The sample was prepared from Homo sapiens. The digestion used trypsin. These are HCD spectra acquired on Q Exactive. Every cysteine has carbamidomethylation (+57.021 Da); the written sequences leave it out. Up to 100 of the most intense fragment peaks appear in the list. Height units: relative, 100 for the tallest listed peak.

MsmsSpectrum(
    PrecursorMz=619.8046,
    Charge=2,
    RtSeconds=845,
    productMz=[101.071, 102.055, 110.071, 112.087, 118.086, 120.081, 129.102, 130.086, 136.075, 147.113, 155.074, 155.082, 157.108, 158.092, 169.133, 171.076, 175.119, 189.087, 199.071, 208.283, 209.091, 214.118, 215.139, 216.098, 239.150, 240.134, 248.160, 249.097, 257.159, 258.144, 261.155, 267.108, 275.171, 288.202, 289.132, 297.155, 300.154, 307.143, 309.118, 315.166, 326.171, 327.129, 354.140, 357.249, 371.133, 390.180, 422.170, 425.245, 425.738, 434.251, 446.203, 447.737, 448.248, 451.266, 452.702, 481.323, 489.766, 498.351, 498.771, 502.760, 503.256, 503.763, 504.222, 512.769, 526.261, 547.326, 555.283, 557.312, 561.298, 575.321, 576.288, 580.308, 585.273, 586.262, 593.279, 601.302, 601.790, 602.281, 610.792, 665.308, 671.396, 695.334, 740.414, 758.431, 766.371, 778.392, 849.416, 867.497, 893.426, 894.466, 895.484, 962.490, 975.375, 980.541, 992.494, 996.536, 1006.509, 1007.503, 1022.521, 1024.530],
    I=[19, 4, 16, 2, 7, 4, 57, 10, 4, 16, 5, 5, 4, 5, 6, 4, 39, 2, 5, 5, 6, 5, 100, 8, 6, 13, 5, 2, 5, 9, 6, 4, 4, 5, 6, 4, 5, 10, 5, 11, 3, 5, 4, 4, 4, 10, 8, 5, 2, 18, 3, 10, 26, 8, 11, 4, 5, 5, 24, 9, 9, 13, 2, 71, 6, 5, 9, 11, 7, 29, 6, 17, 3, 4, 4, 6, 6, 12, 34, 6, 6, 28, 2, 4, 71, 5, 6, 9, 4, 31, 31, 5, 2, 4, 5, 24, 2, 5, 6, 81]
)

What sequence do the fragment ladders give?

The precursor's neutral mass is 1237.595 Da, given m/z 619.8046 and charge 2+.

y series, reading in from the C-terminus, initial value water plus a proton (19.018):
y1 175.119: +156.101 = R
y2 288.202: +113.083 = L/I
y3 451.266: +163.064 = Y
y4 580.308: +129.042 = E
y5 695.334: +115.026 = D
y6 766.371: +71.037 = A
y7 894.466: +128.095 = K
y8 1022.521: +128.055 = Q
Between the last y ion and the whole peptide (MH+): 216.08 = maybe D + T, or E + S; order not shown

So far the sequence reads <gap 216.08>QKADEYLR, with masses in place of the unread parts. Read L as L or I.

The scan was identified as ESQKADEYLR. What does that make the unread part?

Gap 216.08 -> ES (216.075)
Its calculated mass is 1237.594 Da, and the precursor gives 1237.595.

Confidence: firm
Annotated peaks:
* 175.12 = y1
* 288.20 = y2
* 451.27 = y3
* 580.31 = y4
* 695.33 = y5
* 766.37 = y6
* 894.47 = y7
* 447.74 = y7²⁺
* 1022.52 = y8
* 555.28 = y9²⁺
* 157.11 = y1-H2O
* 158.09 = y1-NH3
* 502.76 = y8-H2O²⁺
* 503.26 = y8-NH3²⁺
* 199.07 = b2-H2O
* 327.13 = b3-H2O
* 526.26 = b5-H2O
* 102.06 = a1
* 189.09 = a2
* 610.79 = parent-H2O²⁺
* 315.17 = KAD internal
* 101.07 = imm Q
* 112.09 = imm R-NH3
* 136.08 = imm Y